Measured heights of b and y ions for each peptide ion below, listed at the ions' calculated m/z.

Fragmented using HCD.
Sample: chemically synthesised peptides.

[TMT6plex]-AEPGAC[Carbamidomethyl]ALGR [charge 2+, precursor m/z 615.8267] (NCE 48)
- m/z=175.119; y=73; ann=y1
- m/z=232.140; y=18; ann=y2
- m/z=301.207; y=80; ann=b1
- m/z=345.224; y=13; ann=y3
- m/z=401.205; y=1; ann=y8(2+)
- m/z=416.262; y=17; ann=y4
- m/z=430.250; y=100; ann=b2
- m/z=527.303; y=5; ann=b3
- m/z=576.292; y=7; ann=y5
- m/z=584.324; y=51; ann=b4
- m/z=647.329; y=5; ann=y6
- m/z=655.361; y=52; ann=b5
- m/z=704.351; y=10; ann=y7
- m/z=801.404; y=74; ann=y8
- m/z=815.392; y=25; ann=b6
- m/z=886.429; y=9; ann=b7
- m/z=930.446; y=4; ann=y9
- m/z=999.513; y=1; ann=b8

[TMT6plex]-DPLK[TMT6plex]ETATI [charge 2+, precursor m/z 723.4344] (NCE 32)
- m/z=233.150; y=5; ann=y2
- m/z=345.197; y=100; ann=b1
- m/z=442.250; y=1; ann=b2
- m/z=456.800; y=12; ann=b4(2+)
- m/z=521.321; y=26; ann=b5(2+)
- m/z=551.339; y=7; ann=y8(2+)
- m/z=555.334; y=4; ann=b3
- m/z=571.845; y=33; ann=b6(2+)
- m/z=607.363; y=58; ann=b7(2+)
- m/z=657.887; y=53; ann=b8(2+)
- m/z=891.535; y=4; ann=y6
- m/z=1004.619; y=1; ann=y7
- m/z=1041.635; y=1; ann=b5
- m/z=1101.672; y=42; ann=y8
- m/z=1142.682; y=1; ann=b6

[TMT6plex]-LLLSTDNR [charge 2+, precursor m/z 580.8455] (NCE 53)
- m/z=175.119; y=45; ann=y1
- m/z=289.162; y=100; ann=y2
- m/z=343.254; y=60; ann=b1
- m/z=404.189; y=5; ann=y3
- m/z=456.338; y=34; ann=b2
- m/z=569.422; y=8; ann=b3
- m/z=656.454; y=2; ann=b4

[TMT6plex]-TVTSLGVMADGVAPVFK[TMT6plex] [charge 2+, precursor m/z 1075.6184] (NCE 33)
- m/z=331.218; y=27; ann=b1
- m/z=376.276; y=42; ann=y1
- m/z=430.286; y=28; ann=b2
- m/z=523.344; y=38; ann=y2
- m/z=531.334; y=27; ann=b3
- m/z=618.366; y=33; ann=b4
- m/z=622.413; y=3; ann=y3
- m/z=719.465; y=100; ann=y4
- m/z=731.450; y=32; ann=b5
- m/z=788.472; y=38; ann=b6
- m/z=790.502; y=44; ann=y5
- m/z=887.540; y=40; ann=b7
- m/z=889.571; y=6; ann=y6
- m/z=946.592; y=44; ann=y7
- m/z=1018.580; y=19; ann=b8
- m/z=1061.619; y=13; ann=y8
- m/z=1089.618; y=10; ann=b9
- m/z=1132.656; y=13; ann=y9
- m/z=1204.645; y=27; ann=b10
- m/z=1261.666; y=11; ann=b11
- m/z=1263.697; y=17; ann=y10
- m/z=1360.734; y=16; ann=b12
- m/z=1362.765; y=8; ann=y11
- m/z=1419.787; y=15; ann=y12
- m/z=1431.771; y=18; ann=b13
- m/z=1532.871; y=3; ann=y13
- m/z=1619.903; y=2; ann=y14
- m/z=1627.893; y=2; ann=b15
- m/z=1720.951; y=3; ann=y15

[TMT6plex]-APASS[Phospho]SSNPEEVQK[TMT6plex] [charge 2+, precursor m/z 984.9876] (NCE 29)
- m/z=301.207; y=100; ann=b1
- m/z=376.276; y=54; ann=y1
- m/z=398.260; y=7; ann=b2
- m/z=469.297; y=14; ann=b3
- m/z=504.334; y=25; ann=y2
- m/z=556.329; y=13; ann=b4
- m/z=603.403; y=27; ann=y3
- m/z=732.445; y=16; ann=y4
- m/z=834.888; y=21; ann=y13(2+)
- m/z=958.541; y=73; ann=y6
- m/z=1011.435; y=18; ann=b8
- m/z=1072.584; y=13; ann=y7
- m/z=1246.648; y=25; ann=y9
- m/z=1668.768; y=10; ann=y13

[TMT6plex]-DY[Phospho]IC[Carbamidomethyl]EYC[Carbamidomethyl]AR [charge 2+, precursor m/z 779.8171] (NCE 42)
- m/z=175.119; y=100; ann=y1
- m/z=246.156; y=25; ann=y2
- m/z=345.197; y=78; ann=b1
- m/z=406.187; y=21; ann=y3
- m/z=569.250; y=60; ann=y4
- m/z=588.227; y=57; ann=b2
- m/z=698.293; y=14; ann=y5
- m/z=701.311; y=51; ann=b3
- m/z=858.323; y=18; ann=y6
- m/z=861.342; y=29; ann=b4
- m/z=971.407; y=10; ann=y7
- m/z=990.384; y=35; ann=b5
- m/z=1153.447; y=12; ann=b6
- m/z=1214.437; y=24; ann=y8

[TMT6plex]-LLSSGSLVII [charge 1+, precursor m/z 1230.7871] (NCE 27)
- m/z=343.254; y=10; ann=b1
- m/z=456.338; y=14; ann=b2
- m/z=543.370; y=11; ann=b3
- m/z=630.402; y=11; ann=b4
- m/z=687.424; y=7; ann=b5
- m/z=774.456; y=19; ann=b6
- m/z=775.456; y=2; ann=y8
- m/z=887.540; y=46; ann=b7
- m/z=888.540; y=5; ann=y9
- m/z=986.608; y=100; ann=b8
- m/z=1099.692; y=67; ann=b9

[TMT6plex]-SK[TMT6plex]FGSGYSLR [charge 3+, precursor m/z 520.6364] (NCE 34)
- m/z=175.119; y=66; ann=y1
- m/z=288.203; y=5; ann=y2
- m/z=317.202; y=5; ann=b1
- m/z=337.734; y=13; ann=b2(2+)
- m/z=411.268; y=9; ann=b3(2+)
- m/z=439.779; y=8; ann=b4(2+)
- m/z=483.295; y=8; ann=b5(2+)
- m/z=511.805; y=33; ann=b6(2+)
- m/z=593.337; y=49; ann=b7(2+)
- m/z=595.320; y=5; ann=y5
- m/z=622.353; y=12; ann=y9(2+)
- m/z=636.853; y=100; ann=b8(2+)
- m/z=682.352; y=8; ann=y6
- m/z=693.395; y=32; ann=b9(2+)
- m/z=739.373; y=9; ann=y7
- m/z=886.442; y=7; ann=y8

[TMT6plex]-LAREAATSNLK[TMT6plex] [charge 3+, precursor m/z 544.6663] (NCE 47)
- m/z=285.700; y=26; ann=b3(2+)
- m/z=302.205; y=2; ann=y3(2+)
- m/z=343.254; y=38; ann=b1
- m/z=350.221; y=16; ann=b4(2+)
- m/z=376.276; y=100; ann=y1
- m/z=385.740; y=10; ann=b5(2+)
- m/z=396.245; y=2; ann=y5(2+)
- m/z=414.291; y=29; ann=b2
- m/z=421.258; y=6; ann=b6(2+)
- m/z=471.782; y=6; ann=b7(2+)
- m/z=489.360; y=33; ann=y2
- m/z=515.298; y=9; ann=b8(2+)
- m/z=570.393; y=3; ann=b3
- m/z=572.320; y=22; ann=b9(2+)
- m/z=603.403; y=16; ann=y3
- m/z=628.862; y=1; ann=b10(2+)
- m/z=645.372; y=2; ann=y10(2+)
- m/z=690.435; y=16; ann=y4
- m/z=699.435; y=3; ann=b4
- m/z=770.472; y=3; ann=b5
- m/z=791.482; y=7; ann=y5
- m/z=841.509; y=2; ann=b6
- m/z=862.520; y=4; ann=y6
- m/z=933.557; y=3; ann=y7
- m/z=942.557; y=2; ann=b7
- m/z=1029.589; y=3; ann=b8
- m/z=1062.599; y=2; ann=y8
- m/z=1143.632; y=9; ann=b9
- m/z=1256.716; y=1; ann=b10

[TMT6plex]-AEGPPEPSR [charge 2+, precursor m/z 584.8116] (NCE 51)
- m/z=175.119; y=48; ann=y1
- m/z=262.151; y=3; ann=y2
- m/z=301.207; y=29; ann=b1
- m/z=359.204; y=40; ann=y3
- m/z=430.250; y=35; ann=b2
- m/z=487.271; y=100; ann=b3
- m/z=584.324; y=13; ann=b4
- m/z=585.299; y=6; ann=y5
- m/z=682.352; y=6; ann=y6
- m/z=739.373; y=11; ann=y7
- m/z=810.419; y=3; ann=b6
- m/z=868.416; y=1; ann=y8

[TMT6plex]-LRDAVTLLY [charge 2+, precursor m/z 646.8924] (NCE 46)
- m/z=182.081; y=69; ann=y1
- m/z=295.165; y=26; ann=y2
- m/z=343.213; y=74; ann=b4(2+)
- m/z=343.254; y=33; ann=b1
- m/z=392.748; y=67; ann=b5(2+)
- m/z=443.271; y=97; ann=b6(2+)
- m/z=499.355; y=31; ann=b2
- m/z=499.813; y=18; ann=b7(2+)
- m/z=614.382; y=72; ann=b3
- m/z=685.419; y=72; ann=b4
- m/z=784.488; y=62; ann=b5
- m/z=885.536; y=100; ann=b6
- m/z=998.620; y=21; ann=b7

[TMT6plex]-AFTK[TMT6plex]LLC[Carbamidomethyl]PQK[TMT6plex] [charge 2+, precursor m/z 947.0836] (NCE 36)
- m/z=301.207; y=28; ann=b1
- m/z=376.276; y=55; ann=y1
- m/z=448.276; y=16; ann=b2
- m/z=504.334; y=5; ann=y2
- m/z=510.336; y=4; ann=b5(2+)
- m/z=549.323; y=12; ann=b3
- m/z=566.878; y=8; ann=b6(2+)
- m/z=601.387; y=100; ann=y3
- m/z=646.894; y=12; ann=b7(2+)
- m/z=672.926; y=5; ann=y7(2+)
- m/z=723.449; y=5; ann=y8(2+)
- m/z=759.449; y=5; ann=b9(2+)
- m/z=761.418; y=53; ann=y4
- m/z=796.984; y=16; ann=y9(2+)
- m/z=874.502; y=25; ann=y5
- m/z=906.581; y=40; ann=b4
- m/z=987.586; y=18; ann=y6
- m/z=1019.665; y=45; ann=b5
- m/z=1132.749; y=39; ann=b6
- m/z=1292.780; y=36; ann=b7
- m/z=1344.844; y=6; ann=y7
- m/z=1445.891; y=5; ann=y8

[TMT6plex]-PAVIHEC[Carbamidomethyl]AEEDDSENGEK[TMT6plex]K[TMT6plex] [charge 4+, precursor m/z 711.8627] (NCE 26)
- m/z=367.270; y=9; ann=y2(2+)
- m/z=374.239; y=43; ann=b5(2+)
- m/z=376.276; y=13; ann=y1
- m/z=398.260; y=16; ann=b2
- m/z=431.792; y=2; ann=y3(2+)
- m/z=438.761; y=37; ann=b6(2+)
- m/z=460.302; y=8; ann=y4(2+)
- m/z=497.328; y=61; ann=b3
- m/z=517.324; y=14; ann=y5(2+)
- m/z=518.776; y=28; ann=b7(2+)
- m/z=554.295; y=11; ann=b8(2+)
- m/z=581.845; y=6; ann=y6(2+)
- m/z=610.413; y=100; ann=b4
- m/z=618.816; y=14; ann=b9(2+)
- m/z=625.361; y=35; ann=y7(2+)
- m/z=682.875; y=22; ann=y8(2+)
- m/z=699.993; y=1; ann=y14(3+)
- m/z=733.534; y=4; ann=y2
- m/z=740.388; y=22; ann=y9(2+)
- m/z=745.679; y=7; ann=y15(3+)
- m/z=747.471; y=16; ann=b5
- m/z=798.364; y=5; ann=b12(2+)
- m/z=804.909; y=26; ann=y10(2+)
- m/z=816.397; y=1; ann=y17(3+)
- m/z=841.880; y=1; ann=b13(2+)
- m/z=869.431; y=24; ann=y11(2+)
- m/z=876.514; y=7; ann=b6
- m/z=904.949; y=28; ann=y12(2+)
- m/z=919.598; y=3; ann=y4
- m/z=984.965; y=28; ann=y13(2+)
- m/z=1033.641; y=3; ann=y5
- m/z=1036.545; y=1; ann=b7
- m/z=1049.486; y=16; ann=y14(2+)
- m/z=1118.015; y=3; ann=y15(2+)
- m/z=1174.557; y=1; ann=y16(2+)
- m/z=1249.715; y=2; ann=y7
- m/z=1364.742; y=2; ann=y8